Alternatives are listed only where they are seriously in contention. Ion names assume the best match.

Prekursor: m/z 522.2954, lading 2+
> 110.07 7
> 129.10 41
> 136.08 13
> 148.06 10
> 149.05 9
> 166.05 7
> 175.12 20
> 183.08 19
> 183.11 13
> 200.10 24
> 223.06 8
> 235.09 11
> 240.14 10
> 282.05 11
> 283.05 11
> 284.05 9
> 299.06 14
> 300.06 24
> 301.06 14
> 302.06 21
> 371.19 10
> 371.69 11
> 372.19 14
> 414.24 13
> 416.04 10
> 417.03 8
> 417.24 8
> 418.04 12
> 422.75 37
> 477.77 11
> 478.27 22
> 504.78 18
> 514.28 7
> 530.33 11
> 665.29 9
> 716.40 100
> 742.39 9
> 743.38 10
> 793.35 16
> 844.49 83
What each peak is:
175.12	y1
183.08	b2-17
200.10	b2
414.24	y7-17^2+
417.24	y3
422.75	y7^2+
477.77	y8-18^2+
478.27	y8-17^2+
530.33	y4
716.40	y6
844.49	y7
Interpretation: AQKGELLER
Certainty: 99%
Close rivals: none
Mods: none | Theoretical neutral mass: 1042.5771 Da | Error: -0.8 ppm | Share of listed intensity explained: 49% | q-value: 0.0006 | From protein: Centromere/kinetochore protein zw10 homolog (ZW10, O43264) | Residues: 595-603 | Measured neutral mass: 1042.576 Da | Order not fixed by the main ion series: A1-Q2, G4-E5, L7-E8

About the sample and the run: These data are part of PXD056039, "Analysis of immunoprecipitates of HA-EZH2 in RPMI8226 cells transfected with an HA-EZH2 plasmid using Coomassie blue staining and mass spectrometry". The biological source of the sample is Homo sapiens. The sample: strain: RPMI8226; material: myeloma cell line immunoprecipitate; genotype: transfected with HA-EZH2 plasmid; treatment: anti-HA immunoprecipitation (bait HA-EZH2); extract: anti-HA immunoprecipitate, SDS-PAGE gel band, trypsin digest. The proteins underwent trypsin digestion. Instrument: LTQ Orbitrap, HCD.